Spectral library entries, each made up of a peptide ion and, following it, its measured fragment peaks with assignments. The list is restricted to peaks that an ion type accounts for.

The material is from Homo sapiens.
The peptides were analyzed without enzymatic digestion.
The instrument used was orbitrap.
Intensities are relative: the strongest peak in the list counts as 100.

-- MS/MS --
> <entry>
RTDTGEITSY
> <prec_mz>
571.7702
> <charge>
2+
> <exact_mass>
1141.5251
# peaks
mz[84.045] = 1.2 immonium E-H2O
mz[86.097] = 32.7 immonium L/I
mz[102.056] = 2.4 immonium E
mz[136.076] = 20.4 immonium Y
mz[161.092] = 5.1 internal TS-CO
mz[171.077] = 7.3 internal TS-H2O
mz[182.081] = 47.9 y1
mz[187.071] = 1.2 internal GE
mz[189.087] = 11.0 internal TS
mz[197.128] = 3.7 internal IT-H2O
mz[215.140] = 1.1 internal IT
mz[251.103] = 3.4 y2-H2O
mz[269.113] = 47.1 y2
mz[330.652] = 1.3 b6++
mz[352.150] = 1.1 y3-H2O
mz[370.162] = 4.9 y3
mz[373.184] = 4.5 b3
mz[531.252] = 6.6 b5
mz[632.301] = 3.3 a6
mz[643.269] = 1.3 b6-NH3
mz[660.296] = 100.0 b6
mz[745.383] = 11.6 a7
mz[773.380] = 52.7 b7
mz[846.433] = 12.2 a8
mz[856.417] = 40.1 b8-H2O
mz[874.429] = 52.7 b8
mz[933.464] = 6.2 a9
mz[943.451] = 12.3 b9-H2O
mz[961.460] = 15.4 b9
ID confidence: 99%

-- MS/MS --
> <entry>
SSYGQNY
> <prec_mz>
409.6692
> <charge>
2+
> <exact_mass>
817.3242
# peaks
mz[60.045] = 8.8 a1
mz[84.045] = 13.7 immonium Q-NH3
mz[87.056] = 5.3 immonium N
mz[101.072] = 5.5 immonium Q
mz[136.076] = 100.0 immonium Y
mz[147.077] = 18.2 a2
mz[157.061] = 1.5 b2-H2O
mz[175.072] = 14.8 b2
mz[182.081] = 20.6 y1
mz[186.088] = 4.6 internal GQ
mz[221.093] = 4.5 internal YG
mz[223.108] = 2.1 internal SY-CO
mz[233.092] = 8.3 internal SY-H2O
mz[243.109] = 1.7 internal QN
mz[251.103] = 2.9 internal SY
mz[279.098] = 4.8 y2-NH3
mz[296.124] = 3.2 y2
mz[300.131] = 1.9 internal GQN
mz[320.124] = 15.7 b3-H2O
mz[338.135] = 2.9 b3
mz[349.151] = 6.9 internal YGQ
mz[377.146] = 2.7 b4-H2O
mz[395.156] = 6.7 b4
mz[463.194] = 1.5 y4-H2O
mz[464.176] = 4.6 y4-NH3
ID confidence: 85%

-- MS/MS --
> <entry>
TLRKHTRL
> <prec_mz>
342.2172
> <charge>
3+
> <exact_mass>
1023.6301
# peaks
mz[74.061] = 15.5 a1
mz[84.081] = 7.2 immonium K-NH3
mz[86.097] = 18.0 immonium L/I
mz[110.072] = 10.4 immonium H
mz[112.088] = 2.8 immonium R-NH3
mz[187.144] = 14.4 a2
mz[254.653] = 7.7 y4-H2O++
mz[371.240] = 4.2 b3
mz[389.250] = 25.0 y3
mz[398.288] = 3.6 internal LRK
mz[447.273] = 2.9 b7++
mz[499.336] = 10.1 b4
mz[526.309] = 29.0 y4
mz[618.383] = 12.5 b5-H2O
mz[793.484] = 10.4 y6-NH3
mz[810.506] = 34.2 y6
mz[893.542] = 20.2 b7
mz[906.566] = 7.4 y7-NH3
mz[923.589] = 60.2 y7
mz[1024.637] = 100.0 p
ID confidence: 99%